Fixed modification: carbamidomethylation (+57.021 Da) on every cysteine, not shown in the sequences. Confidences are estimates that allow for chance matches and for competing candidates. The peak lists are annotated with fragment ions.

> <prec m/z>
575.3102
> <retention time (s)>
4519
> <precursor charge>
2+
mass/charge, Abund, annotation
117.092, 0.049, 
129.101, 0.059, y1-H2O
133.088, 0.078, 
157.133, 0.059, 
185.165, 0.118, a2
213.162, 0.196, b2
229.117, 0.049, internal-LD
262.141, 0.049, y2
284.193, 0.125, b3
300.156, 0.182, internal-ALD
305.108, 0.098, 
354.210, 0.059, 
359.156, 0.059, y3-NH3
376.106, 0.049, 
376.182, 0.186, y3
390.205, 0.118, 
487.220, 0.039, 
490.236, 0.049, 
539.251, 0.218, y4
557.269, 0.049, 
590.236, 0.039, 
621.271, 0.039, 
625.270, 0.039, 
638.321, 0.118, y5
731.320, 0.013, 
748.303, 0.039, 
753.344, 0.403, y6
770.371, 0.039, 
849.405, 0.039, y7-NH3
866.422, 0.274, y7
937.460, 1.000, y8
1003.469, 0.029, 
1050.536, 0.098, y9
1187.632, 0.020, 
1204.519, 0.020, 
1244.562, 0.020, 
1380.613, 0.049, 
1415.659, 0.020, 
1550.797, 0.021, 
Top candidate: VLALDVYNDK
Estimated confidence: secure
Modifications: none; Calculated monoisotopic mass: 1148.6077 Da; Mass error: -1.6 ppm; Matched intensity: 75%; Bonds covered: 8 of 9; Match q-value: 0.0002; Precursor neutral mass: 1148.606 Da

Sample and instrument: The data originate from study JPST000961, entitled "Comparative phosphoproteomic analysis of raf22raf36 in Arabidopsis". In terms of species, the sample is from Arabidopsis thaliana. Phosphopeptide-enriched protein digests from Arabidopsis plants analysed by LC-MS/MS on a TripleTOF 5600. Protease: trypsin. Acquisition instrument: TripleTOF 5600.